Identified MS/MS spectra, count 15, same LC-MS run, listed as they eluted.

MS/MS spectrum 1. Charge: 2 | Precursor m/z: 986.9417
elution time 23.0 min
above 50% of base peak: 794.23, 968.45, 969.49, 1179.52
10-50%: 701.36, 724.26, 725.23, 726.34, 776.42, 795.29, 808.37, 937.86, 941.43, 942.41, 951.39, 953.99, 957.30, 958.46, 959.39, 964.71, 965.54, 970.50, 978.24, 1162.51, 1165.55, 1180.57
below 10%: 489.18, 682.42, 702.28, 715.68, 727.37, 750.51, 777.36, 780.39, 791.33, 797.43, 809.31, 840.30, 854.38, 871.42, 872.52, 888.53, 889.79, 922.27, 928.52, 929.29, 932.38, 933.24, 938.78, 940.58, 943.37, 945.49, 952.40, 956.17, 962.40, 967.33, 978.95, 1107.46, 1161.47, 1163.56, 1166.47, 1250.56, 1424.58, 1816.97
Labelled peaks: {"y7+": 794.23, "y11+": 1165.55, "y17+": 1816.97, "b7+": 808.37, "b11+": 1179.52, "b12+": 1250.56, "b14+": 1424.58, "y7-H2O+": 776.42, "y9-H2O+": 962.40, "y16-H2O++": 871.42, "b7-NH3+": 791.33, "b11-H2O+": 1161.47, "b11-NH3+": 1162.51, "a7+": 780.39, "parent-H2O++": 978.24, "y7+ iso1": 795.29, "b7+ iso1": 809.31, "b11-NH3+ iso1": 1163.56, "y11+ iso1": 1166.47, "b11+ iso1": 1180.57}
Peptide candidates:
1. RGNYSTEGQADASSSWTR (90%)
Explained intensity: 43% | Species: Chlamydomonas reinhardtii

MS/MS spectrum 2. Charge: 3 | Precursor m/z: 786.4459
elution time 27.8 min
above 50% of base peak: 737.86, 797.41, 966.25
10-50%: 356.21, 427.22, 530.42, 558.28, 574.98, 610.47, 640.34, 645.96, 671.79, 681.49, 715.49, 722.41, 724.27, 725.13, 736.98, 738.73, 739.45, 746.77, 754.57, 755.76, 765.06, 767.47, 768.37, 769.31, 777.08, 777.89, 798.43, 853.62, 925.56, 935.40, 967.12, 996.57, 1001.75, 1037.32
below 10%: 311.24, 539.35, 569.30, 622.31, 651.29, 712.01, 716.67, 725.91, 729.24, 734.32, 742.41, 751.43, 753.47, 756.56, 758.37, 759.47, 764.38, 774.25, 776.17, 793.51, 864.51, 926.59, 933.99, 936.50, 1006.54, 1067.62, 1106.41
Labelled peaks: {"y6+": 558.28, "y9+": 797.41, "y10+": 925.56, "y11+": 996.57, "y12+": 1067.62, "y18++": 755.76, "y20++": 853.62, "y22++": 966.25, "y23++": 1001.75, "y24++": 1037.32, "b5+": 356.21, "b6+": 427.22, "b12+": 1006.54, "b13++": 539.35, "b14++": 574.98, "b15++": 610.47, "b16++": 645.96, "b17++": 681.49, "b27++": 1106.41, "b27+++": 737.86, "y9+ iso1": 798.43, "y10+ iso1": 926.59}
Peptide candidates:
1. AAAAAAPKPVASAAAAAAKPAAPSGGIK (99%)
Explained intensity: 51% | Species: Chlamydomonas reinhardtii

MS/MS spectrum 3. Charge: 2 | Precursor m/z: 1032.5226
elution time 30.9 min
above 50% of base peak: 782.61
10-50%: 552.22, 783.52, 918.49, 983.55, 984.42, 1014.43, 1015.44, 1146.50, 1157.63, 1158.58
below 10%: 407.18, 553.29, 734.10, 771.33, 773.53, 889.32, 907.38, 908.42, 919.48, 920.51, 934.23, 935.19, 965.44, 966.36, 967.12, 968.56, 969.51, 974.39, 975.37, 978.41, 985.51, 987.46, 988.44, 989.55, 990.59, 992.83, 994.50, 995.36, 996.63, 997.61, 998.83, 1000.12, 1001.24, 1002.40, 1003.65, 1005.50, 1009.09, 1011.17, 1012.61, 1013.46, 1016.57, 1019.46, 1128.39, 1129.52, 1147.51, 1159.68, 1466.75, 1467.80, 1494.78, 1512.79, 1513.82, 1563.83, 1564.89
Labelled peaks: {"y5+": 552.22, "y9+": 918.49, "y10+": 989.55, "y12+": 1157.63, "y15+": 1466.75, "y16+": 1563.83, "y16++": 782.61, "b9+": 907.38, "b12+": 1146.50, "b16+": 1512.79, "b9-H2O+": 889.32, "b10-NH3+": 987.46, "b16-H2O+": 1494.78, "y5+ iso1": 553.29, "b9+ iso1": 908.42, "y9+ iso1": 919.48, "y10+ iso1": 990.59, "b12+ iso1": 1147.51, "y12+ iso1": 1158.58, "y15+ iso1": 1467.80, "b16+ iso1": 1513.82}
Peptide candidates:
1. LNDGTPPPDPAAPPATPPPNK (90%)
Explained intensity: 51% | Species: Chlamydomonas reinhardtii

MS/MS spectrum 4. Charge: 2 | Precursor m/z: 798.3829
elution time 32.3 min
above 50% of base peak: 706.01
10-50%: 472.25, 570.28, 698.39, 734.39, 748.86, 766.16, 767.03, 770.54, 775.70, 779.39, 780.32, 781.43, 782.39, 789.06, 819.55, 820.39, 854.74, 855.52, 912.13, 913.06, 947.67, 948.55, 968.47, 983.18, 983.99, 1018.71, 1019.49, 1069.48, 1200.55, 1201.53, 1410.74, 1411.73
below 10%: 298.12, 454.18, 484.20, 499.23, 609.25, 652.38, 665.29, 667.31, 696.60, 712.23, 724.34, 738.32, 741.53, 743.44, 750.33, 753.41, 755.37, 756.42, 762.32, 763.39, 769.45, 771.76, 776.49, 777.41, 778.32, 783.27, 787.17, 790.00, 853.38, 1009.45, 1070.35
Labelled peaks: {"y5+": 609.25, "y6+": 724.34, "y7+": 853.38, "y8+": 968.47, "y9+": 1069.48, "y10+": 1200.55, "y12+": 1410.74, "y12++": 706.01, "b7+": 743.44, "b8-NH3+": 855.52, "a5+": 499.23, "parent-H2O++": 789.06, "y9+ iso1": 1070.35, "y10+ iso1": 1201.53, "y12+ iso1": 1411.73}
Peptide candidates:
1. GKPIMTDEDYDALK (99%)
Explained intensity: 32% | Species: Chlamydomonas reinhardtii

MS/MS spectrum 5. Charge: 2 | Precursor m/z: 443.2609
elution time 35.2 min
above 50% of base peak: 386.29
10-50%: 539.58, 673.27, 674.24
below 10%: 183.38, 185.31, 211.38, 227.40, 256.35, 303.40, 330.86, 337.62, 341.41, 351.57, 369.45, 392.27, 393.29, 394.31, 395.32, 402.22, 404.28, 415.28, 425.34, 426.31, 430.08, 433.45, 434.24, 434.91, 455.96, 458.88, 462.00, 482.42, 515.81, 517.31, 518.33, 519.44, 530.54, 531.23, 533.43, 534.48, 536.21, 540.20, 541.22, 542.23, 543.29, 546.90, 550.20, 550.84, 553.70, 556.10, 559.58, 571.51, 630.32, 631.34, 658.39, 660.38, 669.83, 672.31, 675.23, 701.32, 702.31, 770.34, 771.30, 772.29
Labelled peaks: {"y3+": 404.28, "y4+": 517.31, "y5+": 630.32, "y6+": 701.32, "b3+": 256.35, "b5+": 482.42, "y3-H2O+": 386.29, "y4+ iso1": 518.33, "y5+ iso1": 631.34, "y6+ iso1": 702.31}
Peptide candidates:
1. ALALLDNR (90%)
Explained intensity: 37% | Species: Chlamydomonas reinhardtii

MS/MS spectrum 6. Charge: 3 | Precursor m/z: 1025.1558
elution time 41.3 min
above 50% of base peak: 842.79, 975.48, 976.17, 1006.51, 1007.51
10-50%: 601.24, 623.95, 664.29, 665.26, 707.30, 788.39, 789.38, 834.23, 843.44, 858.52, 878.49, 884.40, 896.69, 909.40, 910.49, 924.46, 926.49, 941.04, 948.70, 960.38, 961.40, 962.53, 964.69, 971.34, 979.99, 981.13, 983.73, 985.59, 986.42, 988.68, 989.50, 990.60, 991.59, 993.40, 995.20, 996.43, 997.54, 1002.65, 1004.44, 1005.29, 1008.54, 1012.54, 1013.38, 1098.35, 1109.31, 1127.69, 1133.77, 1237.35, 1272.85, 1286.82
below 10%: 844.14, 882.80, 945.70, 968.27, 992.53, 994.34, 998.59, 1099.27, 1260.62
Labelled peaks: {"y7+": 601.24, "y10+": 858.52, "y13+": 1133.77, "y23++": 924.46, "y24++": 960.38, "b24++": 971.34, "b31++": 1286.82}
Peptide candidates:
1. SHVMENSGGAGGAAAAGAGAGTGTFGASGLVAGAAGR (90%)
Explained intensity: 8% | Species: Chlamydomonas reinhardtii

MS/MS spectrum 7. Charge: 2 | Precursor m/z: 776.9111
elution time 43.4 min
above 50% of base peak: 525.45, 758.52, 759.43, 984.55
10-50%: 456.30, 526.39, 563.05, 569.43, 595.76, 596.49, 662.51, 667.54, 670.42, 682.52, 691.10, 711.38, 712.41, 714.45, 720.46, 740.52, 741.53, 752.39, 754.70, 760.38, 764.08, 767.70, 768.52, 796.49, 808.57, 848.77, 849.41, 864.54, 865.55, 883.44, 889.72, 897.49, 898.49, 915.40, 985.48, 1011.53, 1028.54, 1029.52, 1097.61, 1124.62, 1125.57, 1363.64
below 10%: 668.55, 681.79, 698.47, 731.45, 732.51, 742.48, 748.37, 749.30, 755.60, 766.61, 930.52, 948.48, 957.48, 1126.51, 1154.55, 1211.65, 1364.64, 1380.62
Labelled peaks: {"y5+": 525.45, "y6+": 596.49, "y7+": 667.54, "y8+": 796.49, "y9+": 897.49, "y10+": 984.55, "y11+": 1097.61, "y12+": 1211.65, "y14++": 720.46, "b4+": 456.30, "b5+": 569.43, "b9+": 957.48, "b10+": 1028.54, "b10-NH3+": 1011.53, "parent-H2O++": 767.70, "y5+ iso1": 526.39, "y7+ iso1": 668.55, "y9+ iso1": 898.49, "y10+ iso1": 985.48, "b10+ iso1": 1029.52}
Peptide candidates:
1. LPMNLSTEAAPPGVR (99%)
Explained intensity: 40% | Species: Chlamydomonas reinhardtii

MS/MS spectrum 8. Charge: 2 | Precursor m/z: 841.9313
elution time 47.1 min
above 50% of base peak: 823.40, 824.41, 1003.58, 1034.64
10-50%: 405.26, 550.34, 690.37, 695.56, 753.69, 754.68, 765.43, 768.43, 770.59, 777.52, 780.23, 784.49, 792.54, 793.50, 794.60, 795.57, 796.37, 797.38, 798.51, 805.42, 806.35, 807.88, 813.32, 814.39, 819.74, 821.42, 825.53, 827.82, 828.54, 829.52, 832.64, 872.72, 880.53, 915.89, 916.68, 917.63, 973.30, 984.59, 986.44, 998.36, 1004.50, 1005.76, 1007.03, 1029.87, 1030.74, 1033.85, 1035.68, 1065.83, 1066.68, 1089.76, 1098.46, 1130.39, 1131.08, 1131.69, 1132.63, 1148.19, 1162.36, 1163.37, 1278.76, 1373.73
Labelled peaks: {"y6+": 793.50, "y8+": 1003.58, "y9+": 1131.69, "y10+": 1278.76, "y12++": 768.43, "b3+": 405.26, "b6+": 777.52, "b11+": 1373.73, "y6+ iso1": 794.60, "y8+ iso1": 1004.50, "y9+ iso1": 1132.63}
Peptide candidates:
1. FQEFKPLPAWEYK (90%)
Explained intensity: 20% | Species: Chlamydomonas reinhardtii

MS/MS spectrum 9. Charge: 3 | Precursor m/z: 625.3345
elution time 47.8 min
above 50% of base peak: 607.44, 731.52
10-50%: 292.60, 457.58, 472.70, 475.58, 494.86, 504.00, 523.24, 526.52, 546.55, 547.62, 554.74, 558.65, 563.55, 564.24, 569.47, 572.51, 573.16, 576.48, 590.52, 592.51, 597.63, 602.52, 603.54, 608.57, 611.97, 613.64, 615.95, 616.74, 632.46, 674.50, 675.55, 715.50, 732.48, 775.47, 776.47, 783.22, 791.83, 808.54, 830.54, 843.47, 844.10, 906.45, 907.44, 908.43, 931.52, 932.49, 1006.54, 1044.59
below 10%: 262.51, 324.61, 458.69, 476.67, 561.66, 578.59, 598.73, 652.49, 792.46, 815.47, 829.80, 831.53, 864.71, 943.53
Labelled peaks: {"y5+": 632.46, "y6+": 731.52, "y8+": 931.52, "b8+": 943.53, "b8++": 472.70, "b10++": 572.51, "b15++": 864.71, "y14-H2O++": 783.22, "b10-H2O++": 563.55, "y9++ or b9++": 523.24, "y7+ or b7+": 830.54, "y9+ or b9+": 1044.59, "y6+ iso1": 732.48, "y8+ iso1": 932.49}
Peptide candidates:
1. YKPAC[Carbamidomethyl]PILTVVC[Carbamidomethyl]PDIK (99%)
Explained intensity: 32% | Species: Chlamydomonas reinhardtii

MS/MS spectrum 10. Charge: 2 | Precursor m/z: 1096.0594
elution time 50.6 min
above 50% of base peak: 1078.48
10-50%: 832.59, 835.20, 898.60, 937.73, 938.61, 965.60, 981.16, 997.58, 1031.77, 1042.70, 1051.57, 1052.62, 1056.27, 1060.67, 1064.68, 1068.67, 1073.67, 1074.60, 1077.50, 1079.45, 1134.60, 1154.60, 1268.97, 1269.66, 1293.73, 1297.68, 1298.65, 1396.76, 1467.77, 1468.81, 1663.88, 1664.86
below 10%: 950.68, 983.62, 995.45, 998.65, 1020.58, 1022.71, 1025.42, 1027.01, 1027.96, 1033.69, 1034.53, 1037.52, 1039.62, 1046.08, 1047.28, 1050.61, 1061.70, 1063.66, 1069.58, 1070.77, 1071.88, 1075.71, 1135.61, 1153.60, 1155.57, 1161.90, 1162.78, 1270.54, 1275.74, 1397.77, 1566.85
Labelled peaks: {"y8+": 898.60, "y9+": 997.58, "y10+": 1134.60, "y11+": 1297.68, "y12+": 1396.76, "y13+": 1467.77, "y15+": 1663.88, "y15++": 832.59, "y17++": 937.73, "y18++": 981.16, "y19++": 1031.77, "b12+": 1293.73, "b10-H2O+": 1039.62, "b12-H2O+": 1275.74, "y9+ iso1": 998.65, "y10+ iso1": 1135.61, "y11+ iso1": 1298.65, "y12+ iso1": 1397.77, "y13+ iso1": 1468.81, "y15+ iso1": 1664.86}
Peptide candidates:
1. ETSPLPVAVYHVSGEYAMLK (99%)
Explained intensity: 40%

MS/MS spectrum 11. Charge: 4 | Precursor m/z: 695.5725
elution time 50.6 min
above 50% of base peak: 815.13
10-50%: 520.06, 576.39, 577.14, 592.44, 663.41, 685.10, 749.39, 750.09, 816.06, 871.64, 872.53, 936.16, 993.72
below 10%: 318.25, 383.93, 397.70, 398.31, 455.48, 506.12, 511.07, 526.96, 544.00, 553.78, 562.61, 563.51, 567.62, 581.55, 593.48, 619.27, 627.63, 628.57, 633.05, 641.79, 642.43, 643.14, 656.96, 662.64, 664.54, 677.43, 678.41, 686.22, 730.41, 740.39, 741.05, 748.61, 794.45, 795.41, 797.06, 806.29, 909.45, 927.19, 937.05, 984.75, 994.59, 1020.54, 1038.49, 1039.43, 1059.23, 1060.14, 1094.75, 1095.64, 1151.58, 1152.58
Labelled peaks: {"y11++": 685.10, "y12++": 749.39, "y13++": 815.13, "y13+++": 544.00, "y14++": 871.64, "y14+++": 581.55, "y15++": 936.16, "y16++": 993.72, "y17++": 1059.23, "y18++": 1094.75, "b6+": 592.44, "b7+": 663.41, "b8+": 794.45, "b9+": 909.45, "b10+": 1038.49, "b10++": 520.06, "b11+": 1151.58, "b11++": 576.39, "b10-H2O+": 1020.54, "b6+ iso1": 593.48, "b7+ iso1": 664.54, "b8+ iso1": 795.41, "b10+ iso1": 1039.43, "b11+ iso1": 1152.58}
Peptide candidates:
1. GGHQLVAMDELMEDEELQALHEER (90%)
Explained intensity: 60% | Species: Chlamydomonas reinhardtii

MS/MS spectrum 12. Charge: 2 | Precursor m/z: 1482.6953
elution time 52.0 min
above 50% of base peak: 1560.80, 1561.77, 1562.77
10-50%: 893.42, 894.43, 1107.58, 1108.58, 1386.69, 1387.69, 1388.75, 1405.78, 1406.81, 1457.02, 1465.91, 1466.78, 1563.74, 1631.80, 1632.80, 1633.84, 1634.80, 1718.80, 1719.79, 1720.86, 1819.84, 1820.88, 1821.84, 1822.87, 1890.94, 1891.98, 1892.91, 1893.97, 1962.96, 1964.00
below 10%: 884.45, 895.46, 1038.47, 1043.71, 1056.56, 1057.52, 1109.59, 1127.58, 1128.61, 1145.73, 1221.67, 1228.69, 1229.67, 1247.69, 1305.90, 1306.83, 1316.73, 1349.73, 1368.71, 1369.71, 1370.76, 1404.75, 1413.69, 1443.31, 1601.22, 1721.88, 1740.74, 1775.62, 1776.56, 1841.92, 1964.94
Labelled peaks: {"y9+": 893.42, "y11+": 1107.58, "y15+": 1560.80, "y16+": 1631.80, "y17+": 1718.80, "y18+": 1819.84, "y19+": 1890.94, "b11+": 1145.73, "b14+": 1404.75, "b8-H2O+": 884.45, "b10-H2O+": 1056.56, "b11-H2O+": 1127.58, "b12-H2O+": 1228.69, "b14-H2O+": 1386.69, "y9+ iso1": 894.43}
Peptide candidates:
1. ELLTEC[Carbamidomethyl]GVTAATSAPDQLDVSAADAAEMK (90%)
Explained intensity: 20% | Species: Chlamydomonas reinhardtii

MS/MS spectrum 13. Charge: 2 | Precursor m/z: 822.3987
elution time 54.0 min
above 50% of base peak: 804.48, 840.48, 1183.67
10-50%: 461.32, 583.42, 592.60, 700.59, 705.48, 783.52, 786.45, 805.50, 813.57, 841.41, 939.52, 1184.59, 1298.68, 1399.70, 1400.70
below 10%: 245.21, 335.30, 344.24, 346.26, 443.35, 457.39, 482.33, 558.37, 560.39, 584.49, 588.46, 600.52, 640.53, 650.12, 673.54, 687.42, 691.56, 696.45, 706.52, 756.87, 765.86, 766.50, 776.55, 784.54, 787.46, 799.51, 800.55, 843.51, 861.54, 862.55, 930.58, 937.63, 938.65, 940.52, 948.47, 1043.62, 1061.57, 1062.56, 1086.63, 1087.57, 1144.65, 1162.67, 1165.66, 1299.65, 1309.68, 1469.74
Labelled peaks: {"y2+": 335.30, "y3+": 482.33, "y4+": 583.42, "y5+": 696.45, "y6+": 783.52, "y7+": 840.48, "y8+": 939.52, "y9+": 1086.63, "y10+": 1183.67, "y10++": 592.60, "y11+": 1298.68, "y11++": 650.12, "y12+": 1399.70, "y12++": 700.59, "y13++": 765.86, "b2+": 245.21, "b3+": 346.26, "b4+": 461.32, "b5+": 558.37, "b6+": 705.48, "b7+": 804.48, "b8+": 861.54, "b9+": 948.47, "b10+": 1061.57, "b11+": 1162.67, "b12+": 1309.68, "b13+": 1469.74, "y10-H2O+": 1165.66, "y12-H2O++": 691.56, "b4-H2O+": 443.35, "b6-H2O+": 687.42, "b7-H2O+": 786.45, "b8-H2O+": 843.51, "b9-H2O+": 930.58, "b10-H2O+": 1043.62, "b11-H2O+": 1144.65, "a7+": 776.55, "parent-H2O++": 813.57, "y4+ iso1": 584.49, "b6+ iso1": 706.52, "y6+ iso1": 784.54, "b7+ iso1": 805.50, "y7+ iso1": 841.41, "b8+ iso1": 862.55, "y8+ iso1": 940.52, "b10+ iso1": 1062.56, "y9+ iso1": 1087.57, "y10+ iso1": 1184.59, "y11+ iso1": 1299.65, "y12+ iso1": 1400.70}
Peptide candidates:
1. IMTDPFVGSLTFC[Carbamidomethyl]R (99%)
Explained intensity: 94% | Species: Chlamydomonas reinhardtii

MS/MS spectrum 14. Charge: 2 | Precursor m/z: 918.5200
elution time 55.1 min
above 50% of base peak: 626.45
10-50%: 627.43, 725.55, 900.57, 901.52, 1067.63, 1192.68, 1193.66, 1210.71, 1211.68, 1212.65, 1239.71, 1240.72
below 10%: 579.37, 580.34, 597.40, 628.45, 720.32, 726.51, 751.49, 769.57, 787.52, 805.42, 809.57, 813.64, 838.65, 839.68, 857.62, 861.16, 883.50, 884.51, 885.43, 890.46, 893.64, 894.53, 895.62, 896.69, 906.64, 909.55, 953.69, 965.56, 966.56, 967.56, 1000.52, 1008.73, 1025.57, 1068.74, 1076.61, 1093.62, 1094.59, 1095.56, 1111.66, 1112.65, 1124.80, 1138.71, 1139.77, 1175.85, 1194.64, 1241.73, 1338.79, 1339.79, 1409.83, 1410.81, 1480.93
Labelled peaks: {"y5+": 626.45, "y6+": 725.55, "y7+": 838.65, "y8+": 953.69, "y9+": 1067.63, "y10+": 1138.71, "y11+": 1239.71, "y12+": 1338.79, "y13+": 1409.83, "y14+": 1480.93, "b7+": 597.40, "b9+": 769.57, "b10+": 883.50, "b12+": 1111.66, "b13+": 1210.71, "b7-H2O+": 579.37, "b7-NH3+": 580.34, "b9-H2O+": 751.49, "b12-H2O+": 1093.62, "b12-NH3+": 1094.59, "b13-H2O+": 1192.68, "b13-NH3+": 1193.66, "y5+ iso1": 627.43, "y6+ iso1": 726.51, "y7+ iso1": 839.68, "b10+ iso1": 884.51, "y9+ iso1": 1068.74, "b12-NH3+ iso1": 1095.56, "b12+ iso1": 1112.65, "y10+ iso1": 1139.77, "b13-NH3+ iso1": 1194.64, "b13+ iso1": 1211.68, "y11+ iso1": 1240.72, "y12+ iso1": 1339.79, "y13+ iso1": 1410.81}
Peptide candidates:
1. GQGLAAVTANDLVPLLQR (99%)
Explained intensity: 74% | Species: Chlamydomonas reinhardtii

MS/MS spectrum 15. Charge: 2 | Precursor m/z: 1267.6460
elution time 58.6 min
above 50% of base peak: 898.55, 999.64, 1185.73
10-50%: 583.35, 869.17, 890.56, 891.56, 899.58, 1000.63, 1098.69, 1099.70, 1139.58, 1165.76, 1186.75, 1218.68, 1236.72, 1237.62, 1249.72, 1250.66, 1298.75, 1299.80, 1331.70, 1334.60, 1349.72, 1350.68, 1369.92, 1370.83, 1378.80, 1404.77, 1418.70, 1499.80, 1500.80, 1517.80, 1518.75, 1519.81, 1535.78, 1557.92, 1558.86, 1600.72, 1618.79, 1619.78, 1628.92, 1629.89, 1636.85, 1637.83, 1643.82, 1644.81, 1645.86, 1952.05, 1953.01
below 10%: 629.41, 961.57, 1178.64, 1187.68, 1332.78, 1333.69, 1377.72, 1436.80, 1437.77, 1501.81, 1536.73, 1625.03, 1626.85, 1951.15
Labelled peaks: {"y7+": 629.41, "y10+": 898.55, "y11+": 999.64, "y12+": 1098.69, "y13+": 1185.73, "y14+": 1298.75, "y15+": 1369.92, "y17+": 1557.92, "y18+": 1628.92, "b13+": 1236.72, "b14+": 1349.72, "b15+": 1436.80, "b16+": 1535.78, "b17+": 1636.85, "b14-H2O+": 1331.70, "b15-H2O+": 1418.70, "b16-H2O+": 1517.80, "b17-H2O+": 1618.79, "y25-H2O++ or b12+": 1165.76, "y10+ iso1": 899.58, "y11+ iso1": 1000.63, "y12+ iso1": 1099.70, "y13+ iso1": 1186.75, "b13+ iso1": 1237.62, "y14+ iso1": 1299.80, "b14-H2O+ iso1": 1332.78, "b14+ iso1": 1350.68, "y15+ iso1": 1370.83, "b15+ iso1": 1437.77, "b16-H2O+ iso1": 1518.75, "b16+ iso1": 1536.73, "y17+ iso1": 1558.86, "b17-H2O+ iso1": 1619.78, "y18+ iso1": 1629.89, "b17+ iso1": 1637.83}
Peptide candidates:
1. VSTETMSGLAGMALSVTPGDAAGLLGK (90%)
Explained intensity: 69% | Species: Chlamydomonas reinhardtii

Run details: The sample was prepared from Chlamydomonas reinhardtii. Experimental condition: run type: fraction series; material: whole cells; fraction: 50. Cleavage enzyme: trypsin. The spectra were recorded with CID fragmentation. The fragment scans are low resolution (about ±0.5 m/z).